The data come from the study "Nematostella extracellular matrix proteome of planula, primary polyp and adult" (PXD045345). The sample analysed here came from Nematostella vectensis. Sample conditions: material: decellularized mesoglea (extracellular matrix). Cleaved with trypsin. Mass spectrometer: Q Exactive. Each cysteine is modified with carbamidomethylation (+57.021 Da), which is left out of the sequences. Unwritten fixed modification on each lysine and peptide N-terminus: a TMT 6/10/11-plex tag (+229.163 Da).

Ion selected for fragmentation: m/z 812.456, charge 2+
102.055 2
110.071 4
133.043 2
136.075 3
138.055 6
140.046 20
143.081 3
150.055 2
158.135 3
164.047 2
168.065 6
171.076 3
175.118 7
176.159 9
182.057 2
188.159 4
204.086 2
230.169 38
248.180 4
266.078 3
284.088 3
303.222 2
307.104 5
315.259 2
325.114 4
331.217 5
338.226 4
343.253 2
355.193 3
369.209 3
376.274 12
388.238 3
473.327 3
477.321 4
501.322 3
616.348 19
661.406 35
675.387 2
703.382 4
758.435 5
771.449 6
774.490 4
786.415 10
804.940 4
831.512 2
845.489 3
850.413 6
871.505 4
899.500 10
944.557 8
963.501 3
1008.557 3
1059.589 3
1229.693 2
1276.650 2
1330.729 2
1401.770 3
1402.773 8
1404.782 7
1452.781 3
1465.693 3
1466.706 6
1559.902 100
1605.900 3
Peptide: TGLDSM(+15.99)IPSTK [0.99]
Chemical formula: C64[13C]8H124N14[15N]2O23S
Calculated monoisotopic mass: 1622.8955 Da
Matched intensity: 40%
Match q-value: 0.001
Species: Nematostella vectensis
Order not fixed by the main ion series: P8-S9
Ion assignments:
230.169 whole tag
303.222 a1
331.217 b1
376.274 y1
388.238 b2
473.327 a3
477.321 y2
501.322 b3
616.348 b4
661.406 y4
675.387 a5
703.382 b5
774.490 y5
786.415 b6-CH4SO
850.413 b6
899.500 b7-CH4SO
944.557 y7-CH4SO
963.501 b7
1008.557 y7
1059.589 y8-CH4SO
1229.693 y10-CH4SO
1276.650 y10-NH3